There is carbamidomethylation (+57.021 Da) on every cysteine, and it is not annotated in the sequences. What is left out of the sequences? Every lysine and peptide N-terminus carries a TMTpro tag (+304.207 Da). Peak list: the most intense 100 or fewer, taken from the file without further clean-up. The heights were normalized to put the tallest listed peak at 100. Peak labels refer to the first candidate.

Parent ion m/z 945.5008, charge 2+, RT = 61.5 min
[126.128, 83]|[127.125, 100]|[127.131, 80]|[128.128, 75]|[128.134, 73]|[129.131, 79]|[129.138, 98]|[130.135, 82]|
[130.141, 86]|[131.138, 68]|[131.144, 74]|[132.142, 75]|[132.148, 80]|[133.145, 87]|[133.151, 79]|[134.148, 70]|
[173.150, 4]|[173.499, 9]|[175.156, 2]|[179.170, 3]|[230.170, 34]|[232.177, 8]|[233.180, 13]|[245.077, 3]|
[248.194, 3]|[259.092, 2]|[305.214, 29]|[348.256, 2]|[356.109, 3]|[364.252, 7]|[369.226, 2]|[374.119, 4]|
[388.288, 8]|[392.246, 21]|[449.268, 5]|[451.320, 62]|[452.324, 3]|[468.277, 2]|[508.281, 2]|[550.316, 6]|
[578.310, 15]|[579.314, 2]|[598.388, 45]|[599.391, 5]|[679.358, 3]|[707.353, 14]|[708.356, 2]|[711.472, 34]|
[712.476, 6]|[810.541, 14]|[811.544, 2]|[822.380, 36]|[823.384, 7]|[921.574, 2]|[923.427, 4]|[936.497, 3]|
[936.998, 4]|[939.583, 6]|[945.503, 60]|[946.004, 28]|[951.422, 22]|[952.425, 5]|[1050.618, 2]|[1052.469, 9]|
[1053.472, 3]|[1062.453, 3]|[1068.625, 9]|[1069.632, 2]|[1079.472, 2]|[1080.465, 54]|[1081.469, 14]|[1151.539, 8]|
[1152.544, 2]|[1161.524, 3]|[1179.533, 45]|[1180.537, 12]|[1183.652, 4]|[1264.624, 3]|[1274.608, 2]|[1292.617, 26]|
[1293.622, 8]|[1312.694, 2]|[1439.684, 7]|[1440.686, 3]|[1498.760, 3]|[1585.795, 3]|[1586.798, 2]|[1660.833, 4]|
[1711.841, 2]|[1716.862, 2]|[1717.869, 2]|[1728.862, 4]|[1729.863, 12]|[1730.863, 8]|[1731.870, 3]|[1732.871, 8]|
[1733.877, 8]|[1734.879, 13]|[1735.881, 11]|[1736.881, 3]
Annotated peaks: 451.320 is y1 +K | 598.388 is y2 +F | 711.472 is y3 +L | 810.541 is y4 +V | 939.583 is y5 +E | 1068.625 is y6 +E | 1183.652 is y7 +D | 1312.694 is y8 +E | 1498.760 is y10 +GE | 392.246 is b1 +S | 449.268 is b2 +G | 578.310 is b3 +E | 707.353 is b4 +E | 822.380 is b5 +D | 951.422 is b6 +E | 1080.465 is b7 +E | 1179.533 is b8 +V | 1292.617 is b9 +L | 1439.684 is b10 +F | 921.574 is y5-H2O | 1050.618 is y6-H2O | 1062.453 is b7-H2O | 1161.524 is b8-H2O | 1274.608 is b9-H2O | 364.252 is a1 | 550.316 is a3 | 679.358 is a4 | 923.427 is a6 | 1052.469 is a7 | 1151.539 is a8 | 1264.624 is a9 | 936.497 is precursor-H2O++ | 936.998 is precursor-NH3++ | 945.503 is precursor++ | 245.077 is ED internal | 259.092 is EE internal | 356.109 is EED-H2O internal | 374.119 is EED internal | 305.214 is tag ion | 126.128 is reporter | 127.125 is reporter | 127.131 is reporter | 128.128 is reporter | 128.134 is reporter | 129.131 is reporter | 129.138 is reporter | 130.135 is reporter | 130.141 is reporter | 131.138 is reporter | 131.144 is reporter | 132.142 is reporter | 132.148 is reporter | 133.145 is reporter | 133.151 is reporter | 134.148 is reporter | 452.324 is y1 iso1 | 579.314 is b3 iso1 | 599.391 is y2 iso1 | 708.356 is b4 iso1 | 712.476 is y3 iso1 | 811.544 is y4 iso1 | 823.384 is b5 iso1 | 946.004 is precursor++ iso1 | 952.425 is b6 iso1 | 1053.472 is a7 iso1 | 1069.632 is y6 iso1 | 1081.469 is b7 iso1 | 1152.544 is a8 iso1 | 1180.537 is b8 iso1 | 1293.622 is b9 iso1 | 1440.686 is b10 iso1
Proposed peptide: SGEEDEEVLFK
Conf.: very high
Other candidates: -
Chemical formula: C71[13C]14H134N14[15N]4O29
Error: -2.4 ppm
Explained intensity: 92%
Precursor neutral mass: 1888.987 Da
Residues the ladder does not order: none

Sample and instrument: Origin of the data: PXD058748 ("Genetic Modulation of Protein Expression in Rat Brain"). The sample derives from Rattus norvegicus. Sample conditions: material: whole brain. For digestion, trypsin was used. The spectra come from Orbitrap Fusion, and fragmentation was by HCD.